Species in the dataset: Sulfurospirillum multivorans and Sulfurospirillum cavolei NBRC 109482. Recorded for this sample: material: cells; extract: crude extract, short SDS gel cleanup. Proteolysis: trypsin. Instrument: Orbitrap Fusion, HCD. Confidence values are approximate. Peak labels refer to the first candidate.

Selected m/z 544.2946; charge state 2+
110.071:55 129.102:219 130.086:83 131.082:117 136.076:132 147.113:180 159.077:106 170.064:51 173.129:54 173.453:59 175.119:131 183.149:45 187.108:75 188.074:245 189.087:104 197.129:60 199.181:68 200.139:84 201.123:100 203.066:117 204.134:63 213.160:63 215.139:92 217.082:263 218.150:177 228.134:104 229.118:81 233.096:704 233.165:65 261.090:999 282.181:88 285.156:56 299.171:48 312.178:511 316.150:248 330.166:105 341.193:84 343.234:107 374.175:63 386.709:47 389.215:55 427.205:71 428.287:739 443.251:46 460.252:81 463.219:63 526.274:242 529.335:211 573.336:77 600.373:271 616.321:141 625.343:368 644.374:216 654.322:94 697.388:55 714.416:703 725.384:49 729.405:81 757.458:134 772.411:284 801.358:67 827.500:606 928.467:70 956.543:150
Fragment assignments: 147.11 is y1+ | 218.15 is y2+ | 428.29 is y4+ | 529.34 is y5+ | 600.37 is y6+ | 714.42 is y7+ | 827.50 is y8+ | 956.54 is y9+ | 261.09 is b2+ | 374.18 is b3+ | 129.10 is y1-H2O+ | 130.09 is y1-NH3+ | 200.14 is y2-H2O+ | 201.12 is y2-NH3+ | 697.39 is y7-NH3+ | 233.10 is a2+ | 228.13 is int IN | 282.18 is int PIA | 299.17 is int INA
Likeliest peptide: MEINATPIAK
Probability: 0.99
Elemental formula: C47H82N12O15S
Error: +0.3 ppm
Explained intensity: 51%
Cleavages seen: 8 of 9
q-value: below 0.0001
Organism: Sulfurospirillum multivorans
Precursor neutral mass: 1086.575 Da
Another precursor seems to contribute: SDLFVVDHR, 2+, precursor 544.28. Ions: 175.12 is y1+ | 203.07 is b2+ | 312.18 is y2+ | 316.15 is b3+ | 427.21 is y3+ | 463.22 is b4+ | 526.27 is y4+ | 625.34 is y5+ | 772.41 is y6+